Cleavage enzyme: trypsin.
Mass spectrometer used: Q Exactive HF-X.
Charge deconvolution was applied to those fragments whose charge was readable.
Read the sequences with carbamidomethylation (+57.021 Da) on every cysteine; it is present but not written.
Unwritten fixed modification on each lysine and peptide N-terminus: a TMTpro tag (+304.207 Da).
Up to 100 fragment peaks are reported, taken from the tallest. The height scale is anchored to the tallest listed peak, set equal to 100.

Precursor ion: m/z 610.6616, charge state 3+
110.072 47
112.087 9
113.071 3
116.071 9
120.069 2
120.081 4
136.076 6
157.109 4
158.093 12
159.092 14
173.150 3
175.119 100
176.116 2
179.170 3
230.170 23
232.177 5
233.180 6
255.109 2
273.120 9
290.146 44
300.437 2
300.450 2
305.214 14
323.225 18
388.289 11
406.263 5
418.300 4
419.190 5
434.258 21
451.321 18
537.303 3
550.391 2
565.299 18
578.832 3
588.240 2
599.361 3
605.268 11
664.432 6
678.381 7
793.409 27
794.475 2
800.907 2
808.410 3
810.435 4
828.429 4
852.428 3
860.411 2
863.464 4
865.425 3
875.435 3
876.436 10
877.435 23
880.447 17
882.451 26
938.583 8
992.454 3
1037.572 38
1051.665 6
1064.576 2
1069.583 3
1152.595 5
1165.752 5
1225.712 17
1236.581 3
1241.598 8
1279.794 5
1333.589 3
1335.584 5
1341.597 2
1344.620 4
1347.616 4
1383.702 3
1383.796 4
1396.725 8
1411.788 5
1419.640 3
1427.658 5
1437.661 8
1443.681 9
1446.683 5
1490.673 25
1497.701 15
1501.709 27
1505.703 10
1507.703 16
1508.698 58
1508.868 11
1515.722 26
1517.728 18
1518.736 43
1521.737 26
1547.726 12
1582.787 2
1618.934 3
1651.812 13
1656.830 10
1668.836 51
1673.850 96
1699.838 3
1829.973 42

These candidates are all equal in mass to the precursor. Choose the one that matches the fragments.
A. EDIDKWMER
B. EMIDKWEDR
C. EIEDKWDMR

Answer: B
Matching the b and y ions to the spectrum gives 4 for A, 14 for B and 4 for C.

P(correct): 99%
What each peak is: y(1) (175.119) | y(2) (290.146) | prec (1829.973) | y(5) (1037.572) | b(4) (793.409) | b(1) (434.258) | b(2) (565.299) | b(5) (1225.712) | imm(W) (159.092) | intact tag (305.214) | y(1)-NH3 (158.093) | y(4) (605.268) | y(2)-NH3 (273.120) | imm(R-NH3) (112.087) | y(8) (1396.725) | b(3) (678.381) | y(3) (419.190) | b(6) (1411.788) | y(6) (1152.595) | a(1) (406.263) | a(6) (1383.796) | int. DKWE (863.464) | b(8)^2 (828.429) | y(1)-H2O (157.109) | a(2) (537.303) | y(4)-NH3 (588.240)